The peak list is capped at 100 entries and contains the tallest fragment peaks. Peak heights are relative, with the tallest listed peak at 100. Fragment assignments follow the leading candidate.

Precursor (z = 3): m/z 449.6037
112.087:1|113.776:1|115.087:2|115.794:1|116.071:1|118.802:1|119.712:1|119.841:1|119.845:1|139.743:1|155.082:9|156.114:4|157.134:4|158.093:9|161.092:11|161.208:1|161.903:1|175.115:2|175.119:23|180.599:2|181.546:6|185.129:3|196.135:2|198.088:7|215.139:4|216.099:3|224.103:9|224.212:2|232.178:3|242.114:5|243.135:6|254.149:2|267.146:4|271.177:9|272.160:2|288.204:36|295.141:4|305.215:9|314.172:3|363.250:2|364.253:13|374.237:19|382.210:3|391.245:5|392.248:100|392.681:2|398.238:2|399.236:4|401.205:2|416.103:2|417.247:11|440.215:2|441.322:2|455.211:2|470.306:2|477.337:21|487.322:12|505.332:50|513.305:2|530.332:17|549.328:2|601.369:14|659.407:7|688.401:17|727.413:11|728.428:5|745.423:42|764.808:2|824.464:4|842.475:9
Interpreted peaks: 175.119 y1 | 288.204 y2 | 417.247 y3 | 530.332 y4 | 601.369 y5 | 688.401 y6 | 745.423 y7 | 842.475 y8 | 392.248 b1 | 505.332 b2 | 659.407 b4 | 158.093 y1-NH3 | 271.177 y2-NH3 | 399.236 y3-H2O | 513.305 y4-NH3 | 727.413 y7-H2O | 824.464 y8-H2O | 487.322 b2-H2O | 728.428 b5-H2O | 364.253 a1 | 477.337 a2 | 155.082 int. PG | 157.134 int. AL-CO | 185.129 int. AL | 198.088 int. GSA-H2O | 215.139 int. LE-CO | 216.099 int. GSA | 224.103 int. PGS-H2O | 242.114 int. PGS | 243.135 int. LE | 254.149 int. SAL-H2O | 272.160 int. SAL | 314.172 int. ALE | 401.205 int. SALE | 112.087 immonium R-NH3 | 305.215 cleaved tag
Candidates, best first:
- (tmtpro)-SLPGSALELR (firm)
Modified residues: a TMTpro tag on the N-terminus; Monoisotopic mass: 1345.7890 Da; Mass error: +0.2 ppm; Share of listed intensity explained: 83%; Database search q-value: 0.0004; Protein: Liprin-alpha-3 (Ppfia3, P60469)

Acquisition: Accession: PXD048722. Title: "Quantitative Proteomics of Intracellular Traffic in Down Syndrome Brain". The sample was taken from Mus musculus. Sample details: strain: Ts65Dn x B6C3F1 offspring; material: cerebral cortex synaptic fraction; extract: Triton-insoluble synaptic fraction. Peptides were produced with trypsin as the protease. Run on Orbitrap Fusion.